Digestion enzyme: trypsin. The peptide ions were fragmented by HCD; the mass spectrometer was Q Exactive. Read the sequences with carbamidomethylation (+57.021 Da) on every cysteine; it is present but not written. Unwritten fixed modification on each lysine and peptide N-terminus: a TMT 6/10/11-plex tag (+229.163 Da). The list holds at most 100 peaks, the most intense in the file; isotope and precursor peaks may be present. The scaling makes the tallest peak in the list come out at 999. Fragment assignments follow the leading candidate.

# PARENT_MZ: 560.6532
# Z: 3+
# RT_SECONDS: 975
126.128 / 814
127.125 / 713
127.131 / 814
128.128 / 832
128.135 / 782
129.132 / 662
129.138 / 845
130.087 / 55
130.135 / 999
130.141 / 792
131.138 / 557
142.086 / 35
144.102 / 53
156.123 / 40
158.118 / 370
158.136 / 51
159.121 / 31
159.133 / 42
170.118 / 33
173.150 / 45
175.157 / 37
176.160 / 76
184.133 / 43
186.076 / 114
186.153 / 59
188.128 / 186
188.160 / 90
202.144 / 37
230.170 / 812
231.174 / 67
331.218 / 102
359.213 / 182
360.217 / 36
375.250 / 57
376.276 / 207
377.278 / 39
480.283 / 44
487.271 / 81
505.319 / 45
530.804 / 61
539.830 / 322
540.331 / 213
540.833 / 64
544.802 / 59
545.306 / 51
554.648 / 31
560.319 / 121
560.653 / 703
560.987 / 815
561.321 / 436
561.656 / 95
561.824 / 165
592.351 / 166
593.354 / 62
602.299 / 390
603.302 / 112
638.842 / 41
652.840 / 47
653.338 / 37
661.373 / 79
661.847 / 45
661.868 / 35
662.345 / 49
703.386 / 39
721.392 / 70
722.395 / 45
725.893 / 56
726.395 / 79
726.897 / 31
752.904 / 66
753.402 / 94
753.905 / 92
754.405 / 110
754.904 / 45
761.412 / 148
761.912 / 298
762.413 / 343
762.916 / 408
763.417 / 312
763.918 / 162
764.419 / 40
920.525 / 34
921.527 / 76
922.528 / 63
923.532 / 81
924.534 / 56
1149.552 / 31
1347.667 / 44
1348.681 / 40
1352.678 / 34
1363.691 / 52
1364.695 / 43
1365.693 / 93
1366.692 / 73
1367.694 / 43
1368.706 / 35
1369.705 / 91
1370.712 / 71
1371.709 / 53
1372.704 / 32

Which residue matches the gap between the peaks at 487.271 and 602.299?
Observed 115.028, residue mass 115.027, matched to aspartate (D).

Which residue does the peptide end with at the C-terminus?
Lysine [K].

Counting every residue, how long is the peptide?
It has 8 residues.

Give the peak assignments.
tag reporter: 126.128
tag reporter: 127.125
tag reporter: 127.131
tag reporter: 128.128
tag reporter: 128.135
tag reporter: 129.132
tag reporter: 129.138
tag reporter: 130.135
tag reporter: 130.141
tag reporter: 131.138
cleaved tag: 230.170
cleaved tag M+1: 231.174
a1: 331.218
b1: 359.213
b1 M+1: 360.217
y1: 376.276
y1 M+1: 377.278
b4++: 480.283
b2: 487.271
y2: 505.319
y5++: 539.830
y5++ M+1: 540.331
y5++ M+2: 540.833
b5++: 544.802
b5++ M+1: 545.306
prec-H2O+++: 554.648
prec+++: 560.653
prec+++ M+1: 560.987
prec+++ M+2: 561.321
prec+++ M+3: 561.656
y3: 592.351
y3 M+1: 593.354
b3: 602.299
b3 M+1: 603.302
b7++: 652.840
b7++ M+1: 653.338
y7++: 661.373
y7++ M+1: 661.868
y4-H2O: 703.386
y4: 721.392
y4 M+1: 722.395

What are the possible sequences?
{"EQDKESEK": "99%"}

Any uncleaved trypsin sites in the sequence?
Yes: after K4 (1 in all).

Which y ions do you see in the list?
y1, y2, y3, y4, y5 and y7.

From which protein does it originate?
Vesicle transport protein SEC20 (Bnip1, Q6QD59), residues 67 to 74.

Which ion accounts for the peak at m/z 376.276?
The ion y1 gives the peak at m/z 376.276; it corresponds to the last residue (K), charge 1+.